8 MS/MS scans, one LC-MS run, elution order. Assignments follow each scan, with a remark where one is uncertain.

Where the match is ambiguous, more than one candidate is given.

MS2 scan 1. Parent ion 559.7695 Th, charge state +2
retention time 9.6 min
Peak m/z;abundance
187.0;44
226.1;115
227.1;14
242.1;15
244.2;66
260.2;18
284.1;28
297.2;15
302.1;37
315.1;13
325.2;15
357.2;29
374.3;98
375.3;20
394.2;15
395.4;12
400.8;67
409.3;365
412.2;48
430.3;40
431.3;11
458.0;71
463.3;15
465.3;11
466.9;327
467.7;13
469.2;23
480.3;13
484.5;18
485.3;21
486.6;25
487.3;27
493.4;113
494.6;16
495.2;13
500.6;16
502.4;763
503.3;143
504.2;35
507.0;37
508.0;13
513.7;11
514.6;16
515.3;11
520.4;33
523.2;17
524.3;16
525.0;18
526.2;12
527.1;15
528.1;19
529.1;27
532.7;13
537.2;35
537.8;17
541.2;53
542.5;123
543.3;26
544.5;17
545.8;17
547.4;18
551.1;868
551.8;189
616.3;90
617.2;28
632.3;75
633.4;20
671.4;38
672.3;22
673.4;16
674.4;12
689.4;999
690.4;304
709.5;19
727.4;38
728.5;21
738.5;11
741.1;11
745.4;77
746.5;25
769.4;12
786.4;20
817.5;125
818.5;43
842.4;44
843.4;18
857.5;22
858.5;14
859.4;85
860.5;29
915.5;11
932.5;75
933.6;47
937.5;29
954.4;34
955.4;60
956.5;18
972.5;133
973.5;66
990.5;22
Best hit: DADKGEENIK
Assignment confidence: 0.99
Monoisotopic mass: 1117.5251 Da
Species: Bacillus subtilis
Stretches of unproven order: none
Peak annotations: 689.4 y6; 551.1 prec-H2O++; 502.4 y9++; 409.3 y7++; 466.9 y8++; 690.4 y6 isotope; 503.3 y4; 972.5 b9; 817.5 y7; 493.4 y9-H2O++; 374.3 y3; 616.3 b6; 859.4 b8; 745.4 b7; 632.3 y5; 932.5 y8; 973.5 b9 isotope; 955.4 b9-NH3; 412.2 b4-H2O; 933.6 y8 isotope; 842.4 b8-NH3; 818.5 y7 isotope; 430.3 b4; 727.4 b7-H2O; 671.4 y6-H2O; 302.1 b3; 504.2 y4 isotope; 954.4 b9-H2O; 860.5 b8 isotope; 357.2 y3-NH3; 617.2 b6 isotope; 284.1 b3-H2O; 487.3 b5; 746.5 b7 isotope; 469.2 b5-H2O; 728.5 b7-H2O isotope; 485.3 y4-H2O; 375.3 y3 isotope; 633.4 y5 isotope; 956.5 b9-NH3 isotope; 843.4 b8-NH3 isotope; 431.3 b4 isotope

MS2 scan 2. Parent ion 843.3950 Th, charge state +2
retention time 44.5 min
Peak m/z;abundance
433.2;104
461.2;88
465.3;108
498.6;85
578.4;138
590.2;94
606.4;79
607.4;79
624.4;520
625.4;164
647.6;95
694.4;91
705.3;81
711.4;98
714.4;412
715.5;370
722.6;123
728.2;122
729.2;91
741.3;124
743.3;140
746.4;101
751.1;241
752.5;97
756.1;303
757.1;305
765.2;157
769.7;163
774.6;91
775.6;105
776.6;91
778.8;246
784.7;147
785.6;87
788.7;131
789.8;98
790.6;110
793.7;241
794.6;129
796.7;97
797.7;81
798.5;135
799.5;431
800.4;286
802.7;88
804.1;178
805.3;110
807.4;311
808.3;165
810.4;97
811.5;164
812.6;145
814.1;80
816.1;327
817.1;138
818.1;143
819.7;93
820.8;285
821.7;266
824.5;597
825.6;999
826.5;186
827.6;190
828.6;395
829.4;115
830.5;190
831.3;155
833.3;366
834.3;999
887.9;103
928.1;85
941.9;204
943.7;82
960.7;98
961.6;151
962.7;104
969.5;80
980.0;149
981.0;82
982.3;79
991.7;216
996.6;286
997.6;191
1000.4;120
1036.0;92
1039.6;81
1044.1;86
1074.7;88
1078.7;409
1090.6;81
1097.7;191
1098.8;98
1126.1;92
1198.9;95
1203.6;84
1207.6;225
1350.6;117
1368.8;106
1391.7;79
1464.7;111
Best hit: no peptide assigned

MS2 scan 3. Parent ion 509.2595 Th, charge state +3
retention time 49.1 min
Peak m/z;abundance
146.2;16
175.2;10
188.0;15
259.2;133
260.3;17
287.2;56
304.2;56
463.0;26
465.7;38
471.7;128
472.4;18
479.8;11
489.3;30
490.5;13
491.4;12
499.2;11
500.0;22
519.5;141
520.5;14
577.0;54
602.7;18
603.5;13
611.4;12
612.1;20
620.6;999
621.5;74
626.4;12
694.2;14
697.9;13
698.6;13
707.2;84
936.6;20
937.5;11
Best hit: [+26.0157]-LFSDIATRYEER
Assignment confidence: 0.80
Peak annotations: 620.6 y10++; 519.5 y8++; 259.2 a2; 304.2 y2; 577.0 y9++; 465.7 b8++; 489.3 b4; 490.5 b4 isotope

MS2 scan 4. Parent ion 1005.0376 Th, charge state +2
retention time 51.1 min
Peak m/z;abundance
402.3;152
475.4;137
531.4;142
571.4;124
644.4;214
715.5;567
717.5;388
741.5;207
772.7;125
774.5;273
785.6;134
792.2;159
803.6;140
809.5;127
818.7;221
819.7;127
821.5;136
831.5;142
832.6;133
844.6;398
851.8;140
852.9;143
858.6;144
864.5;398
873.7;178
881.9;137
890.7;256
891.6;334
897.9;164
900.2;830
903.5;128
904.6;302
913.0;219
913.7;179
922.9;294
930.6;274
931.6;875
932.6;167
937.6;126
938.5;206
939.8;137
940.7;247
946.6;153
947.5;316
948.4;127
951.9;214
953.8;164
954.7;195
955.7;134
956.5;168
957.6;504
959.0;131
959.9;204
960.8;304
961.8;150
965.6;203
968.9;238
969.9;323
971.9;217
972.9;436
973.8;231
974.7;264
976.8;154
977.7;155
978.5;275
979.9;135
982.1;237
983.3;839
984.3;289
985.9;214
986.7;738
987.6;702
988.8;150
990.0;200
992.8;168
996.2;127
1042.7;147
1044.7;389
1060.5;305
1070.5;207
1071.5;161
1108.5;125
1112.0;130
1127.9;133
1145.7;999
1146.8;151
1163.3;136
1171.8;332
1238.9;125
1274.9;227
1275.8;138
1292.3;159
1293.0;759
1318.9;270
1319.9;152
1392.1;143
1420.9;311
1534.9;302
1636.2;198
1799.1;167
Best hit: [+26.0157]-ALYTNQFTLSEALERVK
Assignment confidence: 0.85
Monoisotopic mass: 2008.0629 Da
Species: Bacillus subtilis
Stretches of unproven order: A1-L2, R15-K17
Peak annotations: 1145.7 y10; 931.6 y8; 900.2 y15++; 1293.0 y11; 715.5 y6; 844.6 y7; 864.5 b7; 1044.7 y9; 717.5 b6; 947.5 b8-H2O; 1420.9 y12; 1534.9 y13; 818.7 y14++; 644.4 y5; 965.6 b8; 1799.1 y15; 932.6 y8 isotope; 402.3 y3; 1146.8 y10 isotope; 531.4 y4; 475.4 b4; 948.4 b8-H2O isotope; 996.2 prec-H2O++; 937.6 a8; 571.4 b5-H2O

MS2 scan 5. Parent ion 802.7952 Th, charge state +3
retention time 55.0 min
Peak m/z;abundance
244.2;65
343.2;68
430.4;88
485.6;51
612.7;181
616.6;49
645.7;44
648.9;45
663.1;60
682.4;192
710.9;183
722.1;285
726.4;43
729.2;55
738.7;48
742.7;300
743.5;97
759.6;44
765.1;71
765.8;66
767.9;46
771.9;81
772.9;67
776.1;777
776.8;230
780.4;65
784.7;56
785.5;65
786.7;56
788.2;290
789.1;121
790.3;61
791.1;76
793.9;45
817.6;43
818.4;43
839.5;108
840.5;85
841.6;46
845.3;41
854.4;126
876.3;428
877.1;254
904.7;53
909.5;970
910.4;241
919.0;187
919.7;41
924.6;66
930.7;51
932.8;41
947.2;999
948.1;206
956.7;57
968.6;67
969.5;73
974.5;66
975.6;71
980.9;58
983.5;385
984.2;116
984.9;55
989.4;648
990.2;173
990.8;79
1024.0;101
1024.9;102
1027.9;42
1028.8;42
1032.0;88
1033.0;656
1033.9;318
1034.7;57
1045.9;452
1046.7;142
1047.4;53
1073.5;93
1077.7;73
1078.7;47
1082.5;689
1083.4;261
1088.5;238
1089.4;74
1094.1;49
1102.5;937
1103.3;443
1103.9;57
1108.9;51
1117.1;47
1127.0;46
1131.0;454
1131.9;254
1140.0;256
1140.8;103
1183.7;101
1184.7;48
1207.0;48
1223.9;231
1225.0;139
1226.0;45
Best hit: GE[+57.0215]VVEELRLTPVAARLGELLGK
Assignment confidence: 0.40
Other candidates: [+57.0215]-GEVVEELRLTPVAARLGELLGK, 0.30
Localization is not certain.
Peak annotations for the leading candidate: 1102.5 b20++; 1082.5 b9 or y20++; 1033.0 y19++; 989.4 b18++; 1131.0 b21++; 1045.9 b19++; 983.5 y18++; 722.1 y20+++; 1223.9 y12; 682.4 b6-H2O; 919.0 y17++; 612.7 y12++ or y17+++; 1225.0 y12 isotope; 854.4 y16++; 839.5 b15++; 1183.7 b10; 430.4 y4; 969.5 b8; 343.2 b3; 924.6 b17++; 244.2 b2; 663.1 y13++; 956.7 y9; 1184.7 b10 isotope

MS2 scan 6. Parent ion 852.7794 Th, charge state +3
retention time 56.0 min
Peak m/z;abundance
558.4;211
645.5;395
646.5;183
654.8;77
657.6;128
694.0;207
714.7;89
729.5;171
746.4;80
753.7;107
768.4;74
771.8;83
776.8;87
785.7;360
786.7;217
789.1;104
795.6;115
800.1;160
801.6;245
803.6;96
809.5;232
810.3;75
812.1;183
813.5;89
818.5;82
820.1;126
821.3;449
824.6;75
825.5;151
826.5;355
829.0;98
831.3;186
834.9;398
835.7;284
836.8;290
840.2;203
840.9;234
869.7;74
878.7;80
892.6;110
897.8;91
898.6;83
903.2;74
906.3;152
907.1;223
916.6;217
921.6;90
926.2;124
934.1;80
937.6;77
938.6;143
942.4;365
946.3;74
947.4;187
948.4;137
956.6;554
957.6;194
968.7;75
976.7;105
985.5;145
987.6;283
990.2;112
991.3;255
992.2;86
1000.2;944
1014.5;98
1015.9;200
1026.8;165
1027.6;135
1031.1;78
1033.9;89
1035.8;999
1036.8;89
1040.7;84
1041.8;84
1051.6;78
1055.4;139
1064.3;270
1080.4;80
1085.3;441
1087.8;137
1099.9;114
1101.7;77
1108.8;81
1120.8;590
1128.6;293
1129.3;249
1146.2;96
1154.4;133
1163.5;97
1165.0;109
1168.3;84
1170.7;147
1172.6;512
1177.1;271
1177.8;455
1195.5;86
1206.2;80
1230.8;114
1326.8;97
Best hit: GGVSSVADLEALARNEADGVSGAIIGK
Assignment confidence: 0.99
Monoisotopic mass: 2555.3191 Da
Species: Bacillus subtilis
Stretches of unproven order: G1-V3, A7-D8, L9-L12, N15-E16, S21-A23, G26-K27
Peak annotations: 1035.8 y21++; 1000.2 y20++ or b21++; 1120.8 b24++; 956.6 b20++; 1172.6 y24++; 821.3 b17++; 1085.3 y22++; 645.5 y7; 942.4 y19++; 785.7 b16++; 1128.6 y23++; 987.6 y11; 1177.1 b25++; 1064.3 b23++; 801.6 y9; 907.1 b19++; 916.6 y10; 558.4 y6 or b7; 694.0 y14++; 646.5 y7 isotope; 729.5 y15++; 1170.7 b13; 1230.8 y13; 1326.8 b14; 878.7 b18++; 869.7 b18-H2O++; 768.4 b9-H2O

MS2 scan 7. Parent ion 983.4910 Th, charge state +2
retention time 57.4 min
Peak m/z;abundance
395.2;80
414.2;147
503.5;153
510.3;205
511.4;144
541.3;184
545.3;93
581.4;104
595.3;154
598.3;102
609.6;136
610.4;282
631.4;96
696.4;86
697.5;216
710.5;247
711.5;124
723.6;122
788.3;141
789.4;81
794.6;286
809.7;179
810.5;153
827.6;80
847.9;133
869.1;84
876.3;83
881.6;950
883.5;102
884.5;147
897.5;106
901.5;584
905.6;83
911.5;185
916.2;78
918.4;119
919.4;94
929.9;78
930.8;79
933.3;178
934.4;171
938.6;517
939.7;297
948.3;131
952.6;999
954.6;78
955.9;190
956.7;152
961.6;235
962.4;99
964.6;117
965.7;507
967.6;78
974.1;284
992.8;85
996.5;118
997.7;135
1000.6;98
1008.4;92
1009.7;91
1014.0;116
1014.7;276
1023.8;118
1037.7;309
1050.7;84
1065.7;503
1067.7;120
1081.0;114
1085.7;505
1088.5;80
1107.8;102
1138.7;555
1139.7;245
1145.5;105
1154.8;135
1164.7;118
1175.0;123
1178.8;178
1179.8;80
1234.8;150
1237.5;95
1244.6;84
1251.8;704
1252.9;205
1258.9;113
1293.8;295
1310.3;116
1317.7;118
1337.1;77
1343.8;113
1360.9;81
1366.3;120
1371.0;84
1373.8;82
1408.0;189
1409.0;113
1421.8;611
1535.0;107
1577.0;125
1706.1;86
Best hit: [+57.0215]-DTGTIQDLLASYQLENK
Assignment confidence: 0.55
Other candidates: D[+57.0215]TGTIQDLLASYQLENK, 0.30
Localization is not certain.
Species: Bacillus subtilis
Peak annotations for the leading candidate: 952.6 y8; 881.6 y7; 1421.8 y12; 901.5 b8; 1085.7 b10; 1065.7 y9; 1293.8 y11; 794.6 y6; 1014.7 b9; 1178.8 y10; 503.5 y4; 414.2 b4-H2O; 884.5 b8-NH3; 788.3 b7; 1154.8 b11-H2O; 1577.0 b14; 1067.7 b10-H2O; 1317.7 b12-H2O; 1535.0 y13; 883.5 b8-H2O; 631.4 y5; 545.3 b5; 789.4 b7 isotope; 1179.8 y10 isotope

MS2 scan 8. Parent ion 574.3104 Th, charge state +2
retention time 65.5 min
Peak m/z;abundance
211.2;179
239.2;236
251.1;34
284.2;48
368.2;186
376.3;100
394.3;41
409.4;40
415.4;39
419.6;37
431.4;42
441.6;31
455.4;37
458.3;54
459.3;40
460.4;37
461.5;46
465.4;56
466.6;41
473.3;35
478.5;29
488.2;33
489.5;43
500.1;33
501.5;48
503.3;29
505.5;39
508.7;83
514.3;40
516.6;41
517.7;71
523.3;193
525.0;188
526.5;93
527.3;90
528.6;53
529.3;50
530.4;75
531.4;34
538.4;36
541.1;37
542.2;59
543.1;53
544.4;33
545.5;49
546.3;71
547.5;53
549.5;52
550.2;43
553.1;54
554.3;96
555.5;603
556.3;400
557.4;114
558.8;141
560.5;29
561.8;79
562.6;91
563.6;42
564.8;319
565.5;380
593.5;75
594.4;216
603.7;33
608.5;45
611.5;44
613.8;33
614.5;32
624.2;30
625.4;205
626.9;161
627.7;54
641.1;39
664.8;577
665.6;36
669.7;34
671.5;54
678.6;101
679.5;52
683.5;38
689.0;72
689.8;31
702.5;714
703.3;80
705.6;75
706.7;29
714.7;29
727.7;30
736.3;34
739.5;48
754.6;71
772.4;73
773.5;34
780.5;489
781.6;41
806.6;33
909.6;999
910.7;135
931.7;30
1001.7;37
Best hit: [+26.0157]-VLEWAFTQK
Assignment confidence: 0.75
Peak annotations: 909.6 y7; 780.5 y6; 565.5 prec-H2O++; 239.2 b2; 594.4 y5; 625.4 b5; 523.3 y4; 368.2 b3; 211.2 a2; 910.7 y7 isotope; 376.3 y3; 554.3 b4; 772.4 b6; 781.6 y6 isotope; 773.5 b6 isotope

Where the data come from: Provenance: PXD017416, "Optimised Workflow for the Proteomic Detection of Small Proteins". Source species: Bacillus subtilis subsp. subtilis str. 168. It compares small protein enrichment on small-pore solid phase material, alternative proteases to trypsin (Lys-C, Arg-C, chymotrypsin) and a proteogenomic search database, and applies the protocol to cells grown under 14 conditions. Cells sonicated; optional small-protein enrichment on 8.5 nm pore styrene-divinylbenzene resin; TCEP/iodoacetamide; digestion with trypsin, Lys-C or Arg-C (RapiGest in main experiment); C18 tips; nanoLC C18 20 cm; top20 CID on Orbitrap Elite or top10 HCD on Q Exactive. Conditions of this sample: strain: 168 trp+; material: cells (intracellular proteins); extract: Lys-C digest; method: LTQ Orbitrap Elite, CID. Proteins were cut into peptides with trypsin. Note that fragmentation was by CID. Fragment masses are of low resolution, good to about 0.5 m/z.